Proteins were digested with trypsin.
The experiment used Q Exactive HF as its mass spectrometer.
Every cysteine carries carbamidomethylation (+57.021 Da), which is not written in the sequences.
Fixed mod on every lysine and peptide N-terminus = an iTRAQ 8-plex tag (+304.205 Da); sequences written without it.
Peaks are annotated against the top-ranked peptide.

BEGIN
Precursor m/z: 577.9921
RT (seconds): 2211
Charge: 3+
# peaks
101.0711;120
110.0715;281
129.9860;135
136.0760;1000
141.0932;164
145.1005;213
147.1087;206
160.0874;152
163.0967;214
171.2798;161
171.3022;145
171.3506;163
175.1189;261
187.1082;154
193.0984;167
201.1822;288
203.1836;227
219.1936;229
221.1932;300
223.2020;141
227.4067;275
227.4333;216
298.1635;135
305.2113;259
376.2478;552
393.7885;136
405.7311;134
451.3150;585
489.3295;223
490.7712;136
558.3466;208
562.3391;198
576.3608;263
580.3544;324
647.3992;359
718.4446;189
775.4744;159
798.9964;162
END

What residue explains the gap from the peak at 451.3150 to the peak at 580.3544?
The gap is 129.0394, which matches glutamate (E), residue mass 129.0426.

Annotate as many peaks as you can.
136.0760 (Y immonium) | 305.2113 (cleaved tag) | 376.2478 (b1) | 451.3150 (y1) | 489.3295 (b2) | 558.3466 (b3-H2O) | 562.3391 (y2-H2O) | 576.3608 (b3) | 580.3544 (y2) | 647.3992 (b4) | 718.4446 (b5)

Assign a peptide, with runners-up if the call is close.
#1 ALSAAGYDVEK (confident)

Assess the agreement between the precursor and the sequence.
m/z (calc) = 577.9961; error = -6.9 ppm.

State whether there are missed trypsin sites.
None were missed.

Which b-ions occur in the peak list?
b1, b2, b3, b4 and b5.